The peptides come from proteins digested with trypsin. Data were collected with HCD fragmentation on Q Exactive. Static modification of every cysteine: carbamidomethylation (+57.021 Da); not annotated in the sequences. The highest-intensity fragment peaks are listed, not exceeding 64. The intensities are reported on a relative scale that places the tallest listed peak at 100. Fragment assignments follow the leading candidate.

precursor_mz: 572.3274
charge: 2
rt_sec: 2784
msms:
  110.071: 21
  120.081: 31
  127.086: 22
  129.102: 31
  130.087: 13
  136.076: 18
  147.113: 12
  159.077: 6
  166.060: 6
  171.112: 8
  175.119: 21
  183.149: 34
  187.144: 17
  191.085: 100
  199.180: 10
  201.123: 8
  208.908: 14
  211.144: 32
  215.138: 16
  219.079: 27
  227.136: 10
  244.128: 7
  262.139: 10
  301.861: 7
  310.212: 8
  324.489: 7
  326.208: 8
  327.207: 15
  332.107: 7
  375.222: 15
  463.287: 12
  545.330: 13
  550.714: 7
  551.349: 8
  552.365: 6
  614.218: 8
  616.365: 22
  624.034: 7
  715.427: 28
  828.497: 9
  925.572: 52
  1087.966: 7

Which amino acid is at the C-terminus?
K = lysine.

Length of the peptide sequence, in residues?
It has 11 residues.

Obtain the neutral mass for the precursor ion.
The m/z less the proton mass (1.00728), all multiplied by 2, is 1142.640 Da.

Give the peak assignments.
147.11,y1
262.14,y2
375.22,y3
545.33,y5
616.37,y6
715.43,y7
925.57,y9
463.29,y9^2+
219.08,b2
129.10,y1-18
130.09,y1-17
244.13,y2-18
191.09,a2
171.11,VA internal
183.15,PL-28 internal
211.14,PL internal
310.21,PLV internal

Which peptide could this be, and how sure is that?
- M(+15.99)APLVAGLLDK, almost certain, 99%